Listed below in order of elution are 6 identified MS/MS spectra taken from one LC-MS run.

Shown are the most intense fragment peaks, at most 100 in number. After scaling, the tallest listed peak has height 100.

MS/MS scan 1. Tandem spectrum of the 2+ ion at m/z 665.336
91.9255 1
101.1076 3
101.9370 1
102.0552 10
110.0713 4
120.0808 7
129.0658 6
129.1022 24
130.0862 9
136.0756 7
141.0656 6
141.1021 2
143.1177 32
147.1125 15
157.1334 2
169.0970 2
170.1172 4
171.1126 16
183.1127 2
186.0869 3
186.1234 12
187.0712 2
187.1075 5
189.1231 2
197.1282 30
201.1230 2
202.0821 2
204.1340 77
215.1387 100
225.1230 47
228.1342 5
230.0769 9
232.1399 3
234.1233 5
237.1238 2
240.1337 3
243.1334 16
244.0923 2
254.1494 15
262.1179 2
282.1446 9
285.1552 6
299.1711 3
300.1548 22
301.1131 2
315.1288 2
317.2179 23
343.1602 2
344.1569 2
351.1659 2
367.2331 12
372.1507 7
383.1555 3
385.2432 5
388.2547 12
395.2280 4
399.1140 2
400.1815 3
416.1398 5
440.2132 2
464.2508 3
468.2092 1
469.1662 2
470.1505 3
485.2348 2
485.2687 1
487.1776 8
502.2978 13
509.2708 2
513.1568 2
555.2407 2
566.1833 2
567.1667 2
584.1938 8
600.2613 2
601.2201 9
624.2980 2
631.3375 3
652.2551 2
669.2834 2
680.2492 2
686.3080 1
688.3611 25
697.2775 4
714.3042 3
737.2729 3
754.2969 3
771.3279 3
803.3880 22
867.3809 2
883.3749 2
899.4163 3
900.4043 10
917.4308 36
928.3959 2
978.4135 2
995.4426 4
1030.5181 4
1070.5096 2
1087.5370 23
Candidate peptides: {"ELGLNDGENAIGK": 0.99}
PTMs: none; Elemental formula: C55H92N16O22; Share of listed intensity explained: 75%
Assigned peaks:
147.1125  y1
204.1340  y2
317.2179  y3
388.2547  y4
502.2978  y5
631.3375  y6
688.3611  y7
803.3880  y8
917.4308  y9
1030.5181  y10
1087.5370  y11
243.1334  b2
300.1548  b3
129.1022  y1-H2O
130.0862  y1-NH3
186.1234  y2-H2O
187.1075  y2-NH3
485.2687  y5-NH3
899.4163  y9-H2O
900.4043  y9-NH3
1070.5096  y11-NH3
225.1230  b2-H2O
282.1446  b3-H2O
395.2280  b4-H2O
509.2708  b5-H2O
624.2980  b6-H2O
995.4426  b10-H2O
102.0552  a1
215.1387  a2
143.1177  int(LG-CO)
171.1126  int(LG)
186.0869  int(NA)
187.0712  int(GE)
202.0821  int(ND-CO)
228.1342  int(LN)
230.0769  int(ND)
244.0923  int(EN)
285.1552  int(GLN)
299.1711  int(NAI)
301.1131  int(GEN)
315.1288  int(ENA)
343.1602  int(LND)
372.1507  int(GENA)
400.1815  int(GLND)
416.1398  int(NDGE)
101.1076  immonium K

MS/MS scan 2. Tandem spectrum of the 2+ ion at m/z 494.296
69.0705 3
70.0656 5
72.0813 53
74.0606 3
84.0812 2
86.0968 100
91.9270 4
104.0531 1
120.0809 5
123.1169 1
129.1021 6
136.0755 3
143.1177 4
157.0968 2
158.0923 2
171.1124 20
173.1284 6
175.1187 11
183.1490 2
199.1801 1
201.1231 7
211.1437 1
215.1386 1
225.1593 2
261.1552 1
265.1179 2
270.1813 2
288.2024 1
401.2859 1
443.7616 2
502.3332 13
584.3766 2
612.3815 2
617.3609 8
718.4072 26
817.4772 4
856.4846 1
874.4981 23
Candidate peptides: {"IGVTDTLLR": 0.99}
PTMs: none; Elemental formula: C43H78N12O14; Share of listed intensity explained: 88%
Assigned peaks:
175.1187  y1
288.2024  y2
401.2859  y3
502.3332  y4
617.3609  y5
718.4072  y6
817.4772  y7
874.4981  y8
171.1124  b2
270.1813  b3
158.0923  y1-NH3
856.4846  y8-H2O
143.1177  a2
129.1021  int(GV-CO)
157.0968  int(GV)
173.1284  int(VT-CO)
201.1231  int(VT)
215.1386  int(TL)
72.0813  immonium V
74.0606  immonium T
86.0968  immonium L/I

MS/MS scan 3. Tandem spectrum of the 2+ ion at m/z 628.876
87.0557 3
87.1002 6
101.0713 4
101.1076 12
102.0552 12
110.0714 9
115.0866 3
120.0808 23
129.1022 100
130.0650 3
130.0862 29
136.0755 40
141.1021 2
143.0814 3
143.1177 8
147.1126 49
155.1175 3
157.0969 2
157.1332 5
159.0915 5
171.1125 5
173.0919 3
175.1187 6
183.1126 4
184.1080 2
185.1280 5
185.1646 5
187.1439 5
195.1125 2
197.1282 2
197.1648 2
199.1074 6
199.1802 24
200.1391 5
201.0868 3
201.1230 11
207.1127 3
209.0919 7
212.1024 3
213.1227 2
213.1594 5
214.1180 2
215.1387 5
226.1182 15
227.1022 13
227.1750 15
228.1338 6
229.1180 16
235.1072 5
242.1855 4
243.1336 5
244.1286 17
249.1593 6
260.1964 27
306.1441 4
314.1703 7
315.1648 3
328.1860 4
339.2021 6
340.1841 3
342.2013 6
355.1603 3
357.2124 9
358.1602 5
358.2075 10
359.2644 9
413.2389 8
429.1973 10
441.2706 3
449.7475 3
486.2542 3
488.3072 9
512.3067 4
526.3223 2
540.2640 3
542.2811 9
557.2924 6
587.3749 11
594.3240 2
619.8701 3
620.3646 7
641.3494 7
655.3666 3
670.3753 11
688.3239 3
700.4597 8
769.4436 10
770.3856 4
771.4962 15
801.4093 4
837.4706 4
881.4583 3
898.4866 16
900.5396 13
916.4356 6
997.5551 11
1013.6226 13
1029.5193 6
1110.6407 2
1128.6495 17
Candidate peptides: {"KDLEAIVEVLK": 0.99}
PTMs: none; Elemental formula: C57H101N13O18; Share of listed intensity explained: 66%
Assigned peaks:
147.1126  y1
260.1964  y2
359.2644  y3
488.3072  y4
587.3749  y5
700.4597  y6
771.4962  y7
900.5396  y8
1013.6226  y9
1128.6495  y10
244.1286  b2
357.2124  b3
486.2542  b4
557.2924  b5
670.3753  b6
769.4436  b7
898.4866  b8
449.7475  b8++
997.5551  b9
1110.6407  b10
129.1022  y1-H2O
130.0862  y1-NH3
242.1855  y2-H2O
226.1182  b2-H2O
227.1022  b2-NH3
339.2021  b3-H2O
340.1841  b3-NH3
540.2640  b5-NH3
881.4583  b8-NH3
101.1076  a1
619.8701  p-H2O++
620.3646  p-NH3++
157.1332  int(AI-CO)
173.0919  int(EA-CO)
185.1280  int(AI)
185.1646  int(IV-CO)
201.0868  int(EA)
201.1230  int(DL-CO)
213.1594  int(IV)
215.1387  int(LE-CO)
229.1180  int(DL)
243.1336  int(LE)
314.1703  int(LEA)
328.1860  int(VEV)
342.2013  int(IVE)
358.1602  int(DLE)
413.2389  int(EAIV)
429.1973  int(DLEA)
441.2706  int(IVEV)
102.0552  immonium E

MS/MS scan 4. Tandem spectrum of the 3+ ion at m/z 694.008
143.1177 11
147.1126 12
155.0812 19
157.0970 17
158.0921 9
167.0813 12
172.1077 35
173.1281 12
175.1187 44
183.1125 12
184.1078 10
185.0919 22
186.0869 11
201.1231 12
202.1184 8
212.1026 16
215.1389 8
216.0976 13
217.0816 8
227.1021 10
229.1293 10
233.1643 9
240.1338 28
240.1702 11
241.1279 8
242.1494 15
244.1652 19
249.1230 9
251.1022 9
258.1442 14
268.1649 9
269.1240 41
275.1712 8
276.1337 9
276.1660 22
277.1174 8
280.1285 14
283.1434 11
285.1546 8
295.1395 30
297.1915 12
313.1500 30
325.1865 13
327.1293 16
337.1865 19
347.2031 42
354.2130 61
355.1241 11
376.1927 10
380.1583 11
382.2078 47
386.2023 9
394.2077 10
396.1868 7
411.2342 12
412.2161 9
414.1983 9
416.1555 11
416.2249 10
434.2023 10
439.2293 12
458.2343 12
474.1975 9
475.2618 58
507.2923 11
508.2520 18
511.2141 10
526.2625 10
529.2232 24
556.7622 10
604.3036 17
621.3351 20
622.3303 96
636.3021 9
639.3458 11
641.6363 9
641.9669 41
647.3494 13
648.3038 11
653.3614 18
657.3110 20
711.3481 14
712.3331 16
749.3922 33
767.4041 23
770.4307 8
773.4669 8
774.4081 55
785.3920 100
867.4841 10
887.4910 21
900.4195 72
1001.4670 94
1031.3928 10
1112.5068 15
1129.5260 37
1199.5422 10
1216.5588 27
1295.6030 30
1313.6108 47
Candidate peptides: {"GGPGLGSIQPSQTDYFQATR": 0.99}
PTMs: none; Elemental formula: C90H138N26O31; Share of listed intensity explained: 68%
Assigned peaks:
175.1187  y1
276.1660  y2
347.2031  y3
475.2618  y4
622.3303  y5
785.3920  y6
900.4195  y7
1001.4670  y8
1129.5260  y9
1216.5588  y10
1313.6108  y11
657.3110  y11++
212.1026  b3
269.1240  b4
382.2078  b5
439.2293  b6
526.2625  b7
639.3458  b8
767.4041  b9
158.0921  y1-NH3
458.2343  y4-NH3
229.1293  y4-H2O++
1112.5068  y9-NH3
648.3038  y11-H2O++
712.3331  y12-H2O++
508.2520  b7-H2O
621.3351  b8-H2O
749.3922  b9-H2O
184.1078  a3
241.1279  a4
354.2130  a5
411.2342  a6
155.0812  int(GP)
157.0970  int(PS-CO)
167.0813  int(PS-H2O)
173.1281  int(SI-CO)
183.1125  int(SI-H2O)
185.0919  int(PS)
201.1231  int(SI)
216.0976  int(SQ)
217.0816  int(TD)
240.1338  int(LGS-H2O)
242.1494  int(IQ)
258.1442  int(LGS)
268.1649  int(PGL)
276.1337  int(FQ)
295.1395  int(QPS-H2O)
313.1500  int(QPS)
325.1865  int(GPGL)
386.2023  int(GSIQ)
412.2161  int(PGLGS)
414.1983  int(PSQT)
529.2232  int(PSQTD)

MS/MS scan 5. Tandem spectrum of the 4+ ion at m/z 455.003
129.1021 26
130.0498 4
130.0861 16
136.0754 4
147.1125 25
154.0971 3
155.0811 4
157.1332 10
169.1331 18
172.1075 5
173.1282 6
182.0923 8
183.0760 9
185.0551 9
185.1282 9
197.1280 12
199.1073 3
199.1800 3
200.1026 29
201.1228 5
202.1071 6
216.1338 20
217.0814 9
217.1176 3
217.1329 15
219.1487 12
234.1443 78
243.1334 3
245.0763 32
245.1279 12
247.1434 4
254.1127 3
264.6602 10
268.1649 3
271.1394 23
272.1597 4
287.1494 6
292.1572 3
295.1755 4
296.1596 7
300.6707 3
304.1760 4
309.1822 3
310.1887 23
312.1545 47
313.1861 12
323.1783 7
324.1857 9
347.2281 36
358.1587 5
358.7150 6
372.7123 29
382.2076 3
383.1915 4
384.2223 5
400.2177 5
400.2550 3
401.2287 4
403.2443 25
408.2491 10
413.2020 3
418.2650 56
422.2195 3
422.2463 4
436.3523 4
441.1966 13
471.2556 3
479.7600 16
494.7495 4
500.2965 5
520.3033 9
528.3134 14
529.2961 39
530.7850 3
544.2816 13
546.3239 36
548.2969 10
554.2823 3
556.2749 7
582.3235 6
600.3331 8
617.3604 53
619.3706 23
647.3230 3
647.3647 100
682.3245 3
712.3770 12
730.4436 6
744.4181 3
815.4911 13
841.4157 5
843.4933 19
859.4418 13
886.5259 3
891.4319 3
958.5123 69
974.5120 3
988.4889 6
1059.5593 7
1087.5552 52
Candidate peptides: {"VFRPFPVDELAQALSK": 0.99}
PTMs: none; Elemental formula: C85H133N21O23; Share of listed intensity explained: 84%
Assigned peaks:
147.1125  y1
234.1443  y2
347.2281  y3
418.2650  y4
546.3239  y5
617.3604  y6
309.1822  y6++
730.4436  y7
974.5120  y9
247.1434  b2
403.2443  b3
500.2965  b4
647.3647  b5
324.1857  b5++
744.4181  b6
372.7123  b6++
843.4933  b7
422.2463  b7++
958.5123  b8
479.7600  b8++
1087.5552  b9
544.2816  b9++
129.1021  y1-H2O
130.0861  y1-NH3
216.1338  y2-H2O
217.1176  y2-NH3
400.2550  y4-H2O
201.1228  y4-NH3++
528.3134  y5-H2O
529.2961  y5-NH3
264.6602  y5-H2O++
600.3331  y6-NH3
300.6707  y6-NH3++
219.1487  a2
619.3706  a5
815.4911  a7
1059.5593  a9
157.1332  int(LA-CO)
169.1331  int(PV-CO)
172.1075  int(AQ-CO)
185.1282  int(LA)
197.1280  int(PV)
200.1026  int(AQ)
217.0814  int(DE-CO)
217.1329  int(PF-CO)
243.1334  int(EL)
245.0763  int(DE)
245.1279  int(PF)
271.1394  int(AQA)
272.1597  int(ALS)
304.1760  int(FR)
312.1545  int(PVD)
313.1861  int(LAQ)
358.1587  int(DEL)
384.2223  int(LAQA)
400.2177  int(QALS)
401.2287  int(FRP)
441.1966  int(PVDE)
548.2969  int(FRPF)
554.2823  int(PVDEL)
556.2749  int(PFPVD)

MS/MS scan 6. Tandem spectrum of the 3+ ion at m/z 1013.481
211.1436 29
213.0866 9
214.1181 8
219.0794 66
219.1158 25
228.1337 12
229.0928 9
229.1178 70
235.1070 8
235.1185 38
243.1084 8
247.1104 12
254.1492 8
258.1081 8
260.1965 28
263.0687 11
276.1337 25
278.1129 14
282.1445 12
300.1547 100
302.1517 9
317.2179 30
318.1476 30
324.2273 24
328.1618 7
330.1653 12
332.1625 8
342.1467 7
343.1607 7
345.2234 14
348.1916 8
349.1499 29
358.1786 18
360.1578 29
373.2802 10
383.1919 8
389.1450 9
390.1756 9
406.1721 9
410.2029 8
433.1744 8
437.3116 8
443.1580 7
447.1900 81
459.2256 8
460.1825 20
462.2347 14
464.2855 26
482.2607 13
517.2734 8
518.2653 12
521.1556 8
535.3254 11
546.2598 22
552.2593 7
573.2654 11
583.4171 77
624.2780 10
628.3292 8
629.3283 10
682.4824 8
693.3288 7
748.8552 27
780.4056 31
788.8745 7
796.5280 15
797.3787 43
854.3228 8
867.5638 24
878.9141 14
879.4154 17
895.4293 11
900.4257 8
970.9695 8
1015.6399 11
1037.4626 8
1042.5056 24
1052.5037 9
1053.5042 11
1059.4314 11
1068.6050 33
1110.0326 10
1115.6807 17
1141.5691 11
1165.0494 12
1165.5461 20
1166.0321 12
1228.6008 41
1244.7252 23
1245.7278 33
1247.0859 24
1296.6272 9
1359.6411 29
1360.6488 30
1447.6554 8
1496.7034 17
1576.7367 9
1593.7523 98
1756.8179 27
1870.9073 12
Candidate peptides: {"DIAM[Oxidation]VFQNYALYPHMSVFDNMAFGLK": 0.99}
PTMs: oxidation on M4; Elemental formula: C140H204N32O38S3; Share of listed intensity explained: 65%
Assigned peaks:
260.1965  y2
317.2179  y3
464.2855  y4
535.3254  y5
780.4056  y7
895.4293  y8
1042.5056  y9
1141.5691  y10
1228.6008  y11
1359.6411  y12
1496.7034  y13
748.8552  y13++
1593.7523  y14
797.3787  y14++
1756.8179  y15
878.9141  y15++
970.9695  y17++
1052.5037  y18++
1247.0859  y21++
1296.6272  y22++
229.1178  b2
300.1547  b3
447.1900  b4
546.2598  b5
693.3288  b6
1576.7367  y14-NH3
1165.0494  y20-NH3++
282.1445  b3-H2O
383.1919  b4-CH4SO
482.2607  b5-CH4SO
629.3283  b6-CH4SO
518.2653  a5
219.0794  int(AM[Oxidation])
219.1158  int(M[Oxidation]V-CO)
235.1070  int(YA)
235.1185  int(PH)
243.1084  int(QN)
247.1104  int(M[Oxidation]V)
276.1337  int(FQ)
278.1129  int(NY)
318.1476  int(AM[Oxidation]V)
332.1625  int(IAM[Oxidation])
348.1916  int(YAL)
349.1499  int(NYA)
390.1756  int(FQN)
406.1721  int(QNY)
462.2347  int(NYAL)
552.2593  int(PHMSV)
879.4154  y15++ isotope
1165.5461  y20-NH3++ isotope
1360.6488  y12 isotope

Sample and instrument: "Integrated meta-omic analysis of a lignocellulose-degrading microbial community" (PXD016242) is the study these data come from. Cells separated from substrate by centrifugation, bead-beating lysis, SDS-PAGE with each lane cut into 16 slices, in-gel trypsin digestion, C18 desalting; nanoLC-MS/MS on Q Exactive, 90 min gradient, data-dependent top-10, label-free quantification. Sample details: organism: SEM1b microbial consortium (Ruminiclostridium thermocellum, Coprothermobacter proteolyticus, Methanothermobacter thermautotrophicus and others); material: cells from culture; medium: spruce cellulose medium; time: 18 h. Protein digestion was performed with trypsin. The mass spectrometer used was Q Exactive, with HCD as the fragmentation method.